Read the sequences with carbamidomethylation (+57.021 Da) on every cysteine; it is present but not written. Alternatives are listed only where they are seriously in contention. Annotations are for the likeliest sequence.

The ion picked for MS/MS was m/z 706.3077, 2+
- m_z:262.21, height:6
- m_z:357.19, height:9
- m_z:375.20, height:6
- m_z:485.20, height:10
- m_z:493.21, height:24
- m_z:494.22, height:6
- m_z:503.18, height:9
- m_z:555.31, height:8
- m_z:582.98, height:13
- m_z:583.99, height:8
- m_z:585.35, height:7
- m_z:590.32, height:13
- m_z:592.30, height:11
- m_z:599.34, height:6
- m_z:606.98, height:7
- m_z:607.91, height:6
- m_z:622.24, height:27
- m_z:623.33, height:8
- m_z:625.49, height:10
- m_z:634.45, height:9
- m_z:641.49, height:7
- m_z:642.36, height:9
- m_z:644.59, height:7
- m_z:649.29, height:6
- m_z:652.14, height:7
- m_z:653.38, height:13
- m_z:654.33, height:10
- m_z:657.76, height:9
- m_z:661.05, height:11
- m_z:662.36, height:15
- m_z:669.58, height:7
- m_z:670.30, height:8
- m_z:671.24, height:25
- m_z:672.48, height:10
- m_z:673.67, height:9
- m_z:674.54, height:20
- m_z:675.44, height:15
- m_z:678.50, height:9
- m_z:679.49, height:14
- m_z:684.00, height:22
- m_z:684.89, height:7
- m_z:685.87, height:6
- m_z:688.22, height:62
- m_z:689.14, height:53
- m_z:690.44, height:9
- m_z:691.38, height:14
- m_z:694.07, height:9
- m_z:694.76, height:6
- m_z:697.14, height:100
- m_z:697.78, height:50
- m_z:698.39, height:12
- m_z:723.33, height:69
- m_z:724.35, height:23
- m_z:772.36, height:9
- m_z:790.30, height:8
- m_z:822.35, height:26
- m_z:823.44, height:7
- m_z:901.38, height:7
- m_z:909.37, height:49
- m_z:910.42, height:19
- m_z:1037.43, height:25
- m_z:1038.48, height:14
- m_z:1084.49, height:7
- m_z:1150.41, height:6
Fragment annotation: 262.21 = y2 +SR, 493.21 = y4 +CA, 622.24 = y5 +E, 723.33 = y6 +T, 822.35 = y7 +V, 909.37 = y8 +S, 1037.43 = y9 +Q, 634.45 = y11++ +TE, 375.20 = b4, 503.18 = b5 +Q, 590.32 = b6 +S, 790.30 = b8 +VT, 1150.41 = b11 +ECA, 357.19 = b4-H2O, 485.20 = b5-H2O, 671.24 = b7-H2O, 772.36 = b8-H2O, 901.38 = b9-H2O, 697.14 = precursor-H2O++, 494.22 = y4 M+1, 623.33 = y5 M+1, 724.35 = y6 M+1, 823.44 = y7 M+1, 910.42 = y8 M+1, 1038.48 = y9 M+1
Top hit: SGTEQSVTECASR
Confidence: 0.99
Theoretical neutral mass: 1410.6045 Da
Precursor mass error: -2.6 ppm
Intensity explained: 50%
Backbone bonds with an ion: 8 of 12
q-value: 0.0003
Measured neutral mass: 1410.601 Da
Specificity: one end was not made by the enzyme
Order not fixed by the main ion series: S1-G2, T3-E4, C10-A11, S12-R13

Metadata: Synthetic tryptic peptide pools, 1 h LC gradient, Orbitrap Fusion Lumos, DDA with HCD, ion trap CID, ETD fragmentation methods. Which fragmentation method? CID. Fragments were measured at unit resolution, so match them within 0.5 m/z. These are synthetic peptides, not a digest.